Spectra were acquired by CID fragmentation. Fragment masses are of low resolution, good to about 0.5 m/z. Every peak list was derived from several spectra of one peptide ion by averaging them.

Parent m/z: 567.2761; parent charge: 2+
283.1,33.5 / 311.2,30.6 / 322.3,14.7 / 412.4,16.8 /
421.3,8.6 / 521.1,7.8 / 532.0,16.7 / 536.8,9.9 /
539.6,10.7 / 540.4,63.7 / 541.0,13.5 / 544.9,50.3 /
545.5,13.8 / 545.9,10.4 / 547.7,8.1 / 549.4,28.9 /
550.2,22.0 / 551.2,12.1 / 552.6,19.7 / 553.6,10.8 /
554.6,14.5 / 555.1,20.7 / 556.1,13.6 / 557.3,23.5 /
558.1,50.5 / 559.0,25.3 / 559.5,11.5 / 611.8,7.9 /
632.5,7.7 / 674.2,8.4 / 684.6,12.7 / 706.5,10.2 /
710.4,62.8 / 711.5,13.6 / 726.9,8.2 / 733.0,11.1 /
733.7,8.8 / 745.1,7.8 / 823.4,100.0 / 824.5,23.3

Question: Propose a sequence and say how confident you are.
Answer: FYIC(+57.02)EVFR
Probability correct: 99%

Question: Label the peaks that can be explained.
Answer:
283.1 → a2
311.2 → b2
322.3 → y2
412.4 → y6^2
421.3 → y3
558.1 → precursor-H2O^2
710.4 → y5
711.5 → y5 isotope
823.4 → y6
824.5 → y6 isotope

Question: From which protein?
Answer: Ubiquitin conjugation factor E4 (ufd2, Q9HE05), residues 696 to 703.